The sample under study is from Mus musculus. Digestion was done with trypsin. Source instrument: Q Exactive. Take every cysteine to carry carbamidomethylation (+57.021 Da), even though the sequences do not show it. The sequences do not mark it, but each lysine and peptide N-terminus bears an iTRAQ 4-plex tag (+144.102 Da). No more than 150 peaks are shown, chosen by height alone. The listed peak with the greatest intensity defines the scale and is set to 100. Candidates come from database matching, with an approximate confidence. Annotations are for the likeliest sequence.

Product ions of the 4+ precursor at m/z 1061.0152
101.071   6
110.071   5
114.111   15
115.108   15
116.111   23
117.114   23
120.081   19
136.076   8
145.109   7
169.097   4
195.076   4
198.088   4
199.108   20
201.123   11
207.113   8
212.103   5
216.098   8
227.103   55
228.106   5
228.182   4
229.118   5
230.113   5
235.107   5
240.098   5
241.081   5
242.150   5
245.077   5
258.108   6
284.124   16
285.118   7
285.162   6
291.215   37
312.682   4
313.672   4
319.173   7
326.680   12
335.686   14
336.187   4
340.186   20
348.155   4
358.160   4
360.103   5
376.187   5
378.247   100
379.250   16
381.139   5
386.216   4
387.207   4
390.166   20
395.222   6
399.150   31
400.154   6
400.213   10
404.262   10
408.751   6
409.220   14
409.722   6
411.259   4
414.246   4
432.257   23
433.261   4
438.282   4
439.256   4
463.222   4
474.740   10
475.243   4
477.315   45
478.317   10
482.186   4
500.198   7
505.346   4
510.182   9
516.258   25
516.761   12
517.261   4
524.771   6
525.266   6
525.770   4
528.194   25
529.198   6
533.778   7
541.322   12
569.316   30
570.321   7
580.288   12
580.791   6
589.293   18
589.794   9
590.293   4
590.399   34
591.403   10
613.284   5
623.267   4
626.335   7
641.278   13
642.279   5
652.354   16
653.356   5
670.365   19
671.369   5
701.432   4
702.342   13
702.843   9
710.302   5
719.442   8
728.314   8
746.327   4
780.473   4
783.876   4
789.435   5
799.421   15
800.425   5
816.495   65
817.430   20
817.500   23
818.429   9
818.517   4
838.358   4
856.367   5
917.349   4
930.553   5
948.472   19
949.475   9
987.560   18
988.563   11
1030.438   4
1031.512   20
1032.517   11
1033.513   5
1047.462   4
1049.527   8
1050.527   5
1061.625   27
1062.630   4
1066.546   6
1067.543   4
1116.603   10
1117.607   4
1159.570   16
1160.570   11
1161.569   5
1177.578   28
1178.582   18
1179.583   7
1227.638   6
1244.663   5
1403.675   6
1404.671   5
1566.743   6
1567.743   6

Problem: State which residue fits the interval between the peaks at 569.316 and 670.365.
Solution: The match is threonine (T): gap 101.049, residue mass 101.048.

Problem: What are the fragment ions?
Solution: 291.215 is y1, 378.247 is y2, 477.315 is y3, 590.399 is y4, 719.442 is y5, 816.495 is y6, 408.751 is y6++, 987.560 is y8, 1116.603 is y9, 1244.663 is y10, 319.173 is b2, 432.257 is b3, 569.316 is b4, 285.162 is b4++, 670.365 is b5, 335.686 is b5++, 817.430 is b6, 409.220 is b6++, 948.472 is b7, 474.740 is b7++, 1049.527 is b8, 525.266 is b8++, 1177.578 is b9, 589.293 is b9++, 1403.675 is b11, 702.342 is b11++, 1566.743 is b12, 783.876 is b12++, 1047.462 is b17++, 701.432 is y5-H2O, 1227.638 is y10-NH3, 414.246 is b3-H2O, 652.354 is b5-H2O, 326.680 is b5-H2O++, 799.421 is b6-H2O, 400.213 is b6-H2O++, 1031.512 is b8-H2O, 516.258 is b8-H2O++, 1159.570 is b9-H2O, 580.288 is b9-H2O++, 404.262 is a3, 541.322 is a4, 789.435 is a6, 169.097 is internal PA, 198.088 is internal SQ-H2O, 199.108 is internal PE-CO, 201.123 is internal SI, 207.113 is internal SF-CO, 212.103 is internal NP, 216.098 is internal SQ, 227.103 is internal PE, 229.118 is internal LD, 230.113 is internal TQ, 235.107 is internal SF, 240.098 is internal QE-H2O, 242.150 is internal IQ, 245.077 is internal DE, 258.108 is internal QE, 284.124 is internal PAD, 340.186 is internal PEL, 358.160 is internal DEL, 360.103 is internal DDE, 376.187 is internal FLD, 390.166 is internal PEY, 399.150 is internal PADD, 439.256 is internal PELV, 463.222 is internal SFLD, 528.194 is internal PADDE, 641.278 is internal PADDEL, 101.071 is Q immonium, 110.071 is H immonium, 120.081 is F immonium, 136.076 is Y immonium, 145.109 is whole tag, 114.111 is tag reporter, 115.108 is tag reporter, 116.111 is tag reporter, 117.114 is tag reporter, 228.106 is internal PE iso1, 336.187 is b5++ iso1, 379.250 is y2 iso1, 400.154 is internal PADD iso1, 409.722 is b6++ iso1, 433.261 is b3 iso1, 475.243 is b7++ iso1, 478.317 is y3 iso1, 516.761 is b8-H2O++ iso1, 517.261 is b8-H2O++ iso2, 525.770 is b8++ iso1, 529.198 is internal PADDE iso1, 570.321 is b4 iso1, 580.791 is b9-H2O++ iso1, 589.794 is b9++ iso1, 590.293 is b9++ iso2, 591.403 is y4 iso1, 642.279 is internal PADDEL iso1, 653.356 is b5-H2O iso1, 671.369 is b5 iso1, 702.843 is b11++ iso1, 800.425 is b6-H2O iso1, 817.500 is y6 iso1, 818.429 is b6 iso1, 949.475 is b7 iso1, 988.563 is y8 iso1, 1032.517 is b8-H2O iso1, 1033.513 is b8-H2O iso2, 1050.527 is b8 iso1, 1117.607 is y9 iso1, 1160.570 is b9-H2O iso1, 1161.569 is b9-H2O iso2, 1178.582 is b9 iso1, 1179.583 is b9 iso2, 1404.671 is b11 iso1, 1567.743 is b12 iso1

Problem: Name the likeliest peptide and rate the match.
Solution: SSIHTFMTQPEYPADDELSQSFLDIQEGNPELVSK (prob. 99%)

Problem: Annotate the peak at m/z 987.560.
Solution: The m/z 987.560 peak is y8, meaning the last 8 residues (GNPELVSK), charge 1+.

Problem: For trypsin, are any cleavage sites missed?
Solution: It has none.